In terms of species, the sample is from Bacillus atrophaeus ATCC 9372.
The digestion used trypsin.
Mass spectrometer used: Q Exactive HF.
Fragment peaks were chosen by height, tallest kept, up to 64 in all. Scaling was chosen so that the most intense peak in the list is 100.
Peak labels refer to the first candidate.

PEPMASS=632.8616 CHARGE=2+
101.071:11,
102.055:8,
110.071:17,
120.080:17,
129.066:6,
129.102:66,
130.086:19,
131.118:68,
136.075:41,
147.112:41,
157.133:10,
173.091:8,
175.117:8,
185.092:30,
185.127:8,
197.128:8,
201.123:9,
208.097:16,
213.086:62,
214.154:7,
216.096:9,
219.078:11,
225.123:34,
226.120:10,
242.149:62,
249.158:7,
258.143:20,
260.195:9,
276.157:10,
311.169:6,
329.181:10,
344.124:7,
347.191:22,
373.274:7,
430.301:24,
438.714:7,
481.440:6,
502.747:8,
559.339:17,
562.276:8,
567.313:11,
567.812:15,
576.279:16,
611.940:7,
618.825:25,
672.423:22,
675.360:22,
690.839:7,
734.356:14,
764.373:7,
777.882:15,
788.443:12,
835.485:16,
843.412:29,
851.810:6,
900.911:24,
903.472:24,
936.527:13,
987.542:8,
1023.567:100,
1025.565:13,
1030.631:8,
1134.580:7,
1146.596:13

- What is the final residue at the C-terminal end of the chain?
  Residue: lysine (K).

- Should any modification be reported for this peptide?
  No.

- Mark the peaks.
  147.112 = y1 +K | 260.195 = y2 +L | 373.274 = y3 +L | 430.301 = y4 +G | 559.339 = y5 +E | 672.423 = y6 +I | 835.485 = y7 +Y | 936.527 = y8 +T | 1023.567 = y9 +S | 242.149 = b2 +LQ | 329.181 = b3 +S | 129.102 = y1-H2O | 130.086 = y1-NH3 | 1134.580 = y10-NH3 | 567.313 = y10-H2O^2+ | 567.812 = y10-NH3^2+ | 225.123 = b2-NH3 | 311.169 = b3-H2O | 214.154 = a2 | 101.071 = immonium Q | 102.055 = immonium E | 136.075 = immonium Y

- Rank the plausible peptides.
    LQSTYIEGLLK (99%)